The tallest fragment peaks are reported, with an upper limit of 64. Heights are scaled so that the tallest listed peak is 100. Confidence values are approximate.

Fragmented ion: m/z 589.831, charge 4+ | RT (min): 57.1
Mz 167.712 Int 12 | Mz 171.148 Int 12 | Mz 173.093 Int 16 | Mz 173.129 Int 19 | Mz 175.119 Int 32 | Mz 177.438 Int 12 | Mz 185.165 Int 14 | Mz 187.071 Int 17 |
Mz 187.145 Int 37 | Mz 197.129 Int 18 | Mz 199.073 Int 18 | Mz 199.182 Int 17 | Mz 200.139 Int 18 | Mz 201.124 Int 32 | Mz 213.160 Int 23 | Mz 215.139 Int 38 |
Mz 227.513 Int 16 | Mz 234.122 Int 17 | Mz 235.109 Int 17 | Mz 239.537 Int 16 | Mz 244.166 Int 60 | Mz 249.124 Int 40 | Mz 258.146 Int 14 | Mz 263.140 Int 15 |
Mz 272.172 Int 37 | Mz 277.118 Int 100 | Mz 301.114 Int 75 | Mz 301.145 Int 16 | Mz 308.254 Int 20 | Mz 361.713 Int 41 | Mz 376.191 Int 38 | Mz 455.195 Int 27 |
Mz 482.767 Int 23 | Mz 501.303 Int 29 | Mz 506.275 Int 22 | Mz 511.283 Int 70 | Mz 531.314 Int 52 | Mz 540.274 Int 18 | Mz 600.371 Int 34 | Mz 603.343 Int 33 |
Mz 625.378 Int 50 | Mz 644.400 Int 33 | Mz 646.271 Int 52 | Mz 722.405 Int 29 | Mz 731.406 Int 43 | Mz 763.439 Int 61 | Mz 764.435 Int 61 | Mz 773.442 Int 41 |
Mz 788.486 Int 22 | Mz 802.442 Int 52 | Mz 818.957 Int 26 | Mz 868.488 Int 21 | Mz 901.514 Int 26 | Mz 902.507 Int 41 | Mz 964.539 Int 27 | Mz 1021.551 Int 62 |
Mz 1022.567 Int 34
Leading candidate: ITAPTHVPLQYIGPNQPQKPR at M+1, probability 65%; alternatively ITAPTHVPLQ[Deamidated]YIGPNQPQKPR, probability 20%; alternatively none of these, probability 15%
Source protein: Serine--tRNA ligase, mitochondrial (Sars2, Q9JJL8); Location: 490-510
Peak annotations (best match):
Mz 167.712 Int 12 (unassigned) | Mz 171.148 Int 12 (unassigned) | Mz 173.093 Int 16 (unassigned) | Mz 173.129 Int 19 (unassigned) | Mz 175.119 Int 32 (y1) | Mz 177.438 Int 12 (unassigned) | Mz 185.165 Int 14 (unassigned) | Mz 187.071 Int 17 (unassigned) |
Mz 187.145 Int 37 (a2) | Mz 197.129 Int 18 (b2-H2O) | Mz 199.073 Int 18 (unassigned) | Mz 199.182 Int 17 (unassigned) | Mz 200.139 Int 18 (unassigned) | Mz 201.124 Int 32 (unassigned) | Mz 213.160 Int 23 (unassigned) | Mz 215.139 Int 38 (b2) |
Mz 227.513 Int 16 (unassigned) | Mz 234.122 Int 17 (unassigned) | Mz 235.109 Int 17 (unassigned) | Mz 239.537 Int 16 (unassigned) | Mz 244.166 Int 60 (unassigned) | Mz 249.124 Int 40 (unassigned) | Mz 258.146 Int 14 (unassigned) | Mz 263.140 Int 15 (unassigned) |
Mz 272.172 Int 37 (y2) | Mz 277.118 Int 100 (unassigned) | Mz 301.114 Int 75 (unassigned) | Mz 301.145 Int 16 (unassigned) | Mz 308.254 Int 20 (unassigned) | Mz 361.713 Int 41 (unassigned) | Mz 376.191 Int 38 (unassigned) | Mz 455.195 Int 27 (unassigned) |
Mz 482.767 Int 23 (y8^2) | Mz 501.303 Int 29 (unassigned) | Mz 506.275 Int 22 (unassigned) | Mz 511.283 Int 70 (y9^2) | Mz 531.314 Int 52 (unassigned) | Mz 540.274 Int 18 (unassigned) | Mz 600.371 Int 34 (unassigned) | Mz 603.343 Int 33 (unassigned) |
Mz 625.378 Int 50 (y5) | Mz 644.400 Int 33 (unassigned) | Mz 646.271 Int 52 (unassigned) | Mz 722.405 Int 29 (unassigned) | Mz 731.406 Int 43 (unassigned) | Mz 763.439 Int 61 (unassigned) | Mz 764.435 Int 61 (unassigned) | Mz 773.442 Int 41 (unassigned) |
Mz 788.486 Int 22 (unassigned) | Mz 802.442 Int 52 (unassigned) | Mz 818.957 Int 26 (unassigned) | Mz 868.488 Int 21 (unassigned) | Mz 901.514 Int 26 (unassigned) | Mz 902.507 Int 41 (unassigned) | Mz 964.539 Int 27 (y8) | Mz 1021.551 Int 62 (y9) |
Mz 1022.567 Int 34 (unassigned)

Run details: The analysed material came from Mus musculus. Experimental condition: material: brain tryptic digest; dose: 100 ng peptide injected. Proteins were cut into peptides with trypsin. The spectra come from Q Exactive, and fragmentation was by HCD.